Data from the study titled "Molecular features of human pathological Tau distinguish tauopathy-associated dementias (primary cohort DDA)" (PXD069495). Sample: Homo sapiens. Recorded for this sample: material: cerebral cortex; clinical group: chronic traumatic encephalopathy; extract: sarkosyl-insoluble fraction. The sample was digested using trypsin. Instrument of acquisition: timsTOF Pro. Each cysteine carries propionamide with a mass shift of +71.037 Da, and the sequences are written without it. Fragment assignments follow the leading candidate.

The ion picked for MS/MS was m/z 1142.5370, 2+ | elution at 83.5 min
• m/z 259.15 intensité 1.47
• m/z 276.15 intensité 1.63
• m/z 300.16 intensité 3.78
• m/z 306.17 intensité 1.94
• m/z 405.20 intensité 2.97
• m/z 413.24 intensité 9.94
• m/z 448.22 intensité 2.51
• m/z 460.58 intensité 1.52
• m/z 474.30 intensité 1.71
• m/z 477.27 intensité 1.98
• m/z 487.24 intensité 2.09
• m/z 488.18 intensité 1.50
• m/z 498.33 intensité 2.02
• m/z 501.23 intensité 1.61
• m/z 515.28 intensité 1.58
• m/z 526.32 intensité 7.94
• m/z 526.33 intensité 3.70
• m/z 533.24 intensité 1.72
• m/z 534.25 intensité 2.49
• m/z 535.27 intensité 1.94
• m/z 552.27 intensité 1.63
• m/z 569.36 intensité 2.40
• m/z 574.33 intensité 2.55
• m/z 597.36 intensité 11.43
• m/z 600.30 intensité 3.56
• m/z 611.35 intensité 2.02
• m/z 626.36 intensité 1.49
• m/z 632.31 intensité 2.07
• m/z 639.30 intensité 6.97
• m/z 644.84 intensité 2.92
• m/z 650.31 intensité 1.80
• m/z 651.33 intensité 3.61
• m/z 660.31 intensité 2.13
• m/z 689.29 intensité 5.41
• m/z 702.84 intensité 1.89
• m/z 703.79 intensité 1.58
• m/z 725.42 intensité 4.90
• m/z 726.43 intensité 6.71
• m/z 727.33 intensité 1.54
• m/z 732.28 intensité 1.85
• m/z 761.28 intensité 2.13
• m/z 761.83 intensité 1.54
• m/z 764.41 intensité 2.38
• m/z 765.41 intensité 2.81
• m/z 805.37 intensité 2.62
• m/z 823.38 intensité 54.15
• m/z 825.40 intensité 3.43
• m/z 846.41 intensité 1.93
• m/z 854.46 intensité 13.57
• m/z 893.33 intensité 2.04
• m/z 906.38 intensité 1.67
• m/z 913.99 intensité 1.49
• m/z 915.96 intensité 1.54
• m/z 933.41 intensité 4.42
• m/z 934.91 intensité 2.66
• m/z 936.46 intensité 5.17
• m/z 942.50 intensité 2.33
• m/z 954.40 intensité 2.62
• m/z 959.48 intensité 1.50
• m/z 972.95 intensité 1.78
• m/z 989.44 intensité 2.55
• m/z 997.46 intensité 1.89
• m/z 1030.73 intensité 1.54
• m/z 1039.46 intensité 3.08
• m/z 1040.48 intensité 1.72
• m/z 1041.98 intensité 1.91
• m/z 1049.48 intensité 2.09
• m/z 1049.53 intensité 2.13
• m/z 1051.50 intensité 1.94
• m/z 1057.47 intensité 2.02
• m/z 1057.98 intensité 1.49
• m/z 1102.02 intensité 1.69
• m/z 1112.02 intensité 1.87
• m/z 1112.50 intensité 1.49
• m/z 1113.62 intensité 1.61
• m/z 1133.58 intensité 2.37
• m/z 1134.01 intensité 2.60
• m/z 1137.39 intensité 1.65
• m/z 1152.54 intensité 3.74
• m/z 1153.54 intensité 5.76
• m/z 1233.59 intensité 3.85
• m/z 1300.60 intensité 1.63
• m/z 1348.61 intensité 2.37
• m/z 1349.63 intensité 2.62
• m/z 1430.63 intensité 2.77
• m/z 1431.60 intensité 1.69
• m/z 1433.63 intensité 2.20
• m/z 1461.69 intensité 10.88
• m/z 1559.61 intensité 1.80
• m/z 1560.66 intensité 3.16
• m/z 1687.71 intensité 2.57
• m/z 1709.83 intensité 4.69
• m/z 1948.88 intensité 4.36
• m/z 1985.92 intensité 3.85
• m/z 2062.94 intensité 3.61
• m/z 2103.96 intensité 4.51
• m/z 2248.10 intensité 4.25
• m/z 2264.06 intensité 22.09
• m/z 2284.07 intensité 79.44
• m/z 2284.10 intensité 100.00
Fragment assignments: 276.15 -> y2+, 300.16 -> b3+, 405.20 -> y3+, 413.24 -> b4+, 498.33 -> a5+, 526.32 -> b5+, 534.25 -> y4-H2O+, 552.27 -> y4+, 597.36 -> b6+, 639.30 -> y5+, 725.42 -> b7+, 805.37 -> y7-H2O+, 823.38 -> y7+, 854.46 -> b8+, 936.46 -> y8+, 1051.50 -> y9+, 1057.47 -> y18++, 1134.01 -> parent-NH3++, 1152.54 -> y10+, 1233.59 -> b11+, 1348.61 -> b12+, 1349.63 -> b12+ 13C, 1430.63 -> y12+, 1461.69 -> b13+, 1687.71 -> y14+, 2284.07 -> parent+
Candidates:
1. AVEILAQEMM(+15.99)TDLPSSFEEK (50%)
2. AVEILAQEM(+15.99)MTDLPSSFEEK (45%)
Protein: Sterol carrier protein 2 (SCP2, P22307) | Species: Homo sapiens | Neutral mass: 2283.059 Da